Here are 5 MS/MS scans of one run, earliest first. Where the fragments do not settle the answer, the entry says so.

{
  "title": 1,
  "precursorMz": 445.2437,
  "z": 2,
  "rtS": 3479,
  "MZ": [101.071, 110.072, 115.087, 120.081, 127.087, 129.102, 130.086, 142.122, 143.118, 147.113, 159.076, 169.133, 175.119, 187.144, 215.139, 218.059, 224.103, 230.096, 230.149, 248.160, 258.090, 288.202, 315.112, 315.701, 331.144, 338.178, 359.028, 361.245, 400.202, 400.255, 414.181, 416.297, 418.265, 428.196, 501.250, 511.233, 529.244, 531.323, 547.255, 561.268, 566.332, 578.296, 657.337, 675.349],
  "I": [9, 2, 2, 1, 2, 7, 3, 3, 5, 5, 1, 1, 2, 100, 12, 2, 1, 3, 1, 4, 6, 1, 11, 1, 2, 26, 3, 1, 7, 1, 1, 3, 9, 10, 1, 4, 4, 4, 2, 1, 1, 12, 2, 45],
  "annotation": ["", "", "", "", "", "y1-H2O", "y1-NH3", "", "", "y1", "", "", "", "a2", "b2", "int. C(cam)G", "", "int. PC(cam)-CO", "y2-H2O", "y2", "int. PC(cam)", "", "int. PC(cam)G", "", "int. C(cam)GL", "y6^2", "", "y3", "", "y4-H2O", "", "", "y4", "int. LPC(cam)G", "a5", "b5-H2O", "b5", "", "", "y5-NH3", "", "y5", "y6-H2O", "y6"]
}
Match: TLPC(cam)GLTK
Probability: 0.99
Mods: carbamidomethylation on C4 | Elemental formula: C38H68N10O12S | Source protein: Laminin subunit gamma-2 (LAMC2, Q13753) | Taxon: Homo sapiens

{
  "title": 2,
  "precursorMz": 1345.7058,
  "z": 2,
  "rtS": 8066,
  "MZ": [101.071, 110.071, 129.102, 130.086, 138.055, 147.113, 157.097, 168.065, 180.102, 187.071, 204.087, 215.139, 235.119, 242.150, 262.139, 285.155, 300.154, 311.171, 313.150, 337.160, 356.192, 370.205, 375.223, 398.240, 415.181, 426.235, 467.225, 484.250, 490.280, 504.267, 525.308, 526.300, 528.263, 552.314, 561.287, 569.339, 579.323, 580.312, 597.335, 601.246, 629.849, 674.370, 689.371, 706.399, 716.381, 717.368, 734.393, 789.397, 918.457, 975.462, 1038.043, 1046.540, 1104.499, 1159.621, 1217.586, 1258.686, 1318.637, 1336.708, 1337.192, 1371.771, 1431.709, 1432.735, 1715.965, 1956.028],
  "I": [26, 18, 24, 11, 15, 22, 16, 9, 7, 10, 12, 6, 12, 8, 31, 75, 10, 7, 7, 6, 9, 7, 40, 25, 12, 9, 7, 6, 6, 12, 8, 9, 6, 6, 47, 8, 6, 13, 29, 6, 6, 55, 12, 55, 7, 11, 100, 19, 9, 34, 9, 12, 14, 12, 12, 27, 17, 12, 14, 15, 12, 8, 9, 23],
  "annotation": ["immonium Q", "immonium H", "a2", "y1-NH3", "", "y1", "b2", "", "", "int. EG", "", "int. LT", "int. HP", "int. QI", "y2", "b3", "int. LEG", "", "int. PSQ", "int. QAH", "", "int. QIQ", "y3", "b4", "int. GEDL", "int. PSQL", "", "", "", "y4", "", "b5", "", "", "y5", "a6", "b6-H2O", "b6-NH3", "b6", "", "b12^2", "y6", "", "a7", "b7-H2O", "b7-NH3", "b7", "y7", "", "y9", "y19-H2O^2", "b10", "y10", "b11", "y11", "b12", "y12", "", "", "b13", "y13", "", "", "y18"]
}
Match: GVQIQAHPSQLVLTLEGEDLGELDK picked at isotope +1
Probability: 0.90
Mods: none | Elemental formula: C117H193N31O41 | Source protein: Calsyntenin-1 (CLSTN1, O94985) | Taxon: Homo sapiens

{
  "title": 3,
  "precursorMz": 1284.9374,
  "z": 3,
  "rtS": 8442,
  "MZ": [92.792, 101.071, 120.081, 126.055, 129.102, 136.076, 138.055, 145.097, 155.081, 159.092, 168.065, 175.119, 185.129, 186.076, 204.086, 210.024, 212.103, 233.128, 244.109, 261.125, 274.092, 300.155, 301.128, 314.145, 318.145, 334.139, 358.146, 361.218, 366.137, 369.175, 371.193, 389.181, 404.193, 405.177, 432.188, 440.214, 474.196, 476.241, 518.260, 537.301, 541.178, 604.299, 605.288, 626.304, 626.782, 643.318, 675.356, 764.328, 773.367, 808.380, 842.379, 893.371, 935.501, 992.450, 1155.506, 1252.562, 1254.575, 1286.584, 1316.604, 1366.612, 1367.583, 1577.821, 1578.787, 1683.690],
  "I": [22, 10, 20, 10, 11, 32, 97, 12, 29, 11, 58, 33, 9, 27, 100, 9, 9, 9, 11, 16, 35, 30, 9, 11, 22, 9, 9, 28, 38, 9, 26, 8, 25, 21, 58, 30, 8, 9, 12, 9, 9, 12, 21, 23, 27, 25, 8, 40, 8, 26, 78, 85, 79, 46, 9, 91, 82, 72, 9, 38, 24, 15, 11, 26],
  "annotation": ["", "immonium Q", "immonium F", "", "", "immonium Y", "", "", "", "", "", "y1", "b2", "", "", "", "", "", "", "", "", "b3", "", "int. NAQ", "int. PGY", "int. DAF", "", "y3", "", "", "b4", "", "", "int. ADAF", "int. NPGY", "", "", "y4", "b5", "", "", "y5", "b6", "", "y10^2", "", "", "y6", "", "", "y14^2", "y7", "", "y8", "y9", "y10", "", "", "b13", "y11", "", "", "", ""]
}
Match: IADAFSPASVDNQLNAQLAAGNPGYNPYVEC(cam)QDSVR picked at isotope +1
Probability: 0.80
Also possible: IADAFSPASVDNQLN(deam)AQLAAGNPGYNPYVEC(cam)QDSVR (0.05)
A deamidated peptide is hard to tell from a heavier isotope of the unmodified one.
Source protein: Lipolysis-stimulated lipoprotein receptor (LSR, Q86X29) | Taxon: Homo sapiens

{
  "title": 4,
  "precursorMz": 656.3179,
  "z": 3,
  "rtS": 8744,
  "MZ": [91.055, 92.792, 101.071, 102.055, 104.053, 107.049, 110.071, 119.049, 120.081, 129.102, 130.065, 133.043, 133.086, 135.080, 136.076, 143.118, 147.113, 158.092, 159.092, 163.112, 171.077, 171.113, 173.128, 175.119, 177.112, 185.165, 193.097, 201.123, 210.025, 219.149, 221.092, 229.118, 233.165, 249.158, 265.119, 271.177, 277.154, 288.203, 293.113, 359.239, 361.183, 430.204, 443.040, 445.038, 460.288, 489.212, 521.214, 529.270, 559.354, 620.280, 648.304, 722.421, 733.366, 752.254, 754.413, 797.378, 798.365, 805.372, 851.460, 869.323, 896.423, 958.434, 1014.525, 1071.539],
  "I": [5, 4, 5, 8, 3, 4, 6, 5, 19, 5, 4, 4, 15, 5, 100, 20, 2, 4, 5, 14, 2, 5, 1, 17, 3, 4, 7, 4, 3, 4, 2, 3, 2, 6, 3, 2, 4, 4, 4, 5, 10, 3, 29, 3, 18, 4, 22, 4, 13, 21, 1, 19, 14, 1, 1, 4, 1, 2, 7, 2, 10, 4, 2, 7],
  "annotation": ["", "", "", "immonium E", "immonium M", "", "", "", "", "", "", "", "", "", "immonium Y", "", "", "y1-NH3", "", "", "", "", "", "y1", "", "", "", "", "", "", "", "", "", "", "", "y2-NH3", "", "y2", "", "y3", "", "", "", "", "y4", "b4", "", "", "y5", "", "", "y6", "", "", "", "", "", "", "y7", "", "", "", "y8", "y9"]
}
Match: (carb)-MDAKMYLGYEYVTAIR
Probability: 0.99
Mods: carbamylation on the N-terminus | Elemental formula: C88H135N21O26S2 | Source protein: Serotransferrin (TF, P02787) | Taxon: Homo sapiens

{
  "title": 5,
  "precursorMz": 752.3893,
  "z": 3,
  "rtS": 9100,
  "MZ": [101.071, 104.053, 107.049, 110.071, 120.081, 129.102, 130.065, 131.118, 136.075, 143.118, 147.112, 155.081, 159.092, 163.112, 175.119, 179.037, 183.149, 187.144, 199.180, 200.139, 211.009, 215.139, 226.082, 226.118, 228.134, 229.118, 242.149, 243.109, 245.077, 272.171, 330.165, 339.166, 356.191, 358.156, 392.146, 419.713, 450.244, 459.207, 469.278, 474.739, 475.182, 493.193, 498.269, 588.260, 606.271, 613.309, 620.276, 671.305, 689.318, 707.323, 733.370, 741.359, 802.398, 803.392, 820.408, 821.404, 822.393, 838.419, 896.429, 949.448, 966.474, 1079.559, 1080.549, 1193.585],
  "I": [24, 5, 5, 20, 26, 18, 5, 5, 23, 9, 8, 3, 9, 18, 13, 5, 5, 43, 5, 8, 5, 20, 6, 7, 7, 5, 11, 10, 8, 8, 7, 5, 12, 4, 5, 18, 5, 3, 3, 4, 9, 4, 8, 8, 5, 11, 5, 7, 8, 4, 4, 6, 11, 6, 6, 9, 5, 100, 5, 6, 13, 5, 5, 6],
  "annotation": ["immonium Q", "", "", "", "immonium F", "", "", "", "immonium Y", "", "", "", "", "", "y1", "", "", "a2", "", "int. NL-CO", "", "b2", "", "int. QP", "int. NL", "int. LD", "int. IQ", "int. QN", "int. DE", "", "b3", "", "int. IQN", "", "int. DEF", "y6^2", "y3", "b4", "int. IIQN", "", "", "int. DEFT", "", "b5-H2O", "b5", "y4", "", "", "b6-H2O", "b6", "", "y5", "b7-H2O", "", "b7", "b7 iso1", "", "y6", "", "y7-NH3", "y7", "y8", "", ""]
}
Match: TLDEFTIIQNLQPQYQFR picked at isotope +1
Probability: 0.90
Mods: none | Elemental formula: C103H156N26O31 | Source protein: Complement C1r subcomponent (C1R, P00736) | Taxon: Homo sapiens

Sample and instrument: The origin of the sample is Homo sapiens. enzyme=trypsin. Fragmentation type: HCD.